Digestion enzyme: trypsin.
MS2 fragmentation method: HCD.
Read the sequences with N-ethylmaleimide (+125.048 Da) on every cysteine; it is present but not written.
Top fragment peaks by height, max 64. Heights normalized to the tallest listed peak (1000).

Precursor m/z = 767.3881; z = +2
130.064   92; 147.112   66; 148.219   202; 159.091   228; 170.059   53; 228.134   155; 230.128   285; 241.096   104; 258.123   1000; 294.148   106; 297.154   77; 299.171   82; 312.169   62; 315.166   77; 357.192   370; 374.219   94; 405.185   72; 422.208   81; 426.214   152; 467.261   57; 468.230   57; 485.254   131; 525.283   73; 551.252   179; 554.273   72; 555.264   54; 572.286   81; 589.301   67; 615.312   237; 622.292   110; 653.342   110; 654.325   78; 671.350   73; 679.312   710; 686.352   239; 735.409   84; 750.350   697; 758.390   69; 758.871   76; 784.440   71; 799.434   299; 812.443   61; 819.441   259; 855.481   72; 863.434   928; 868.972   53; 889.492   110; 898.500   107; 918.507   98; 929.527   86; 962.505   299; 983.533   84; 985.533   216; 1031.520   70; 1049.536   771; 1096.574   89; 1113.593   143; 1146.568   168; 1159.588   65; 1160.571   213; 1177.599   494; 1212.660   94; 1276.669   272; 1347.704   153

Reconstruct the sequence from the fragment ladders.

Since the precursor at m/z 767.3881 has charge 2+, its neutral mass is 1532.762 Da.

Series: y; read from: C-terminus; start: water plus a proton (19.018):
y1 147.112: +128.094 = K
y2 294.148: +147.036 = M(+15.99)
y3 422.208: +128.060 = Q
y4 551.252: +129.044 = E
y5 622.292: +71.040 = A
y6 679.312: +57.020 = G
y7 750.350: +71.038 = A
y8 863.434: +113.084 = L/I
y9 962.505: +99.071 = V
y10 1049.536: +87.031 = S
y11 1177.599: +128.063 = Q
y12 1276.669: +99.070 = V
y13 1347.704: +71.035 = A
Step from the last y ion to MH+: 186.06 = W

b fragments, read from the N-terminus, starting with one proton (1.007):
b2 258.123: +257.116 = tentatively A + W, or E + Q, order unknown
b3 357.192: +99.069 = V
b4 485.254: +128.062 = Q
b5 572.286: +87.032 = S
b6 671.350: +99.064 = V
b7 784.440: +113.090 = L/I
b8 855.481: +71.041 = A
b 983.533: +128.052 = tentatively Q, or A + G, order unknown

Assigned peptide WAVQSVLAGAEQM[Oxidation]K, theoretical mass 1532.766 Da. These steps cannot tell L from I.

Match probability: 99%
Identified fragments:
ion	m/z
y1	147.11
y2	294.15
y3	422.21
y4	551.25
y5	622.29
y6	679.31
y7	750.35
y8	863.43
y9	962.51
y10	1049.54
y11	1177.60
y11 2+	589.30
y12	1276.67
y13	1347.70
b2	258.12
b3	357.19
b4	485.25
b5	572.29
b6	671.35
b7	784.44
b8	855.48
b10	983.53
y3-NH3	405.19
y6-CH4SO	615.31
y7-CH4SO	686.35
y8-CH4SO	799.43
y9-CH4SO	898.50
y10-CH4SO	985.53
y10-H2O	1031.52
y11-CH4SO	1113.59
y11-H2O	1159.59
y11-NH3	1160.57
y12-CH4SO	1212.66
b4-NH3	468.23
b5-H2O	554.27
b5-NH3	555.26
b6-H2O	653.34
b6-NH3	654.33
a2	230.13
p-H2O 2+	758.39
p-NH3 2+	758.87
internal VQ	228.13
internal AVQ	299.17
internal VQS	315.17
imm W	159.09